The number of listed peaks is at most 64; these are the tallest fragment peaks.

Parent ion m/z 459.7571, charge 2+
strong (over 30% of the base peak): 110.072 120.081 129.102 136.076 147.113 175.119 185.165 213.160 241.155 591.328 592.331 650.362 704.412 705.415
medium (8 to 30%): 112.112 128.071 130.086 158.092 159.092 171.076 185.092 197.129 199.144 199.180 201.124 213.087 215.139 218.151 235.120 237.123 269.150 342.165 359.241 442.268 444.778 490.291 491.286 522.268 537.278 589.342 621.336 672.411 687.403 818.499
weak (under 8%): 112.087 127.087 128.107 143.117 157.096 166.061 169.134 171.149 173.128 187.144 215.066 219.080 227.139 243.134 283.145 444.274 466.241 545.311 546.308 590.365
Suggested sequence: [+26.0157]-TGLVEFAR (confidence 0.65)
Neutral mass: 917.500 Da
Fragment annotation:
| m/z | ion |
|---|---|
| 175.119 | y1 |
| 120.081 | F immonium |
| 185.092 | b2 |
| 621.336 | y5 |
| 128.071 | b1 |
| 158.092 | y1-NH3 |
| 522.268 | y4 |
| 112.087 | R-NH3 immonium |
| 157.096 | a2 |

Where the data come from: The sample material stems from Homo sapiens. Sample details: extract: 3-10 kDa ultrafiltration fraction. Digested with trypsin. Setup: Orbitrap Fusion Lumos, HCD.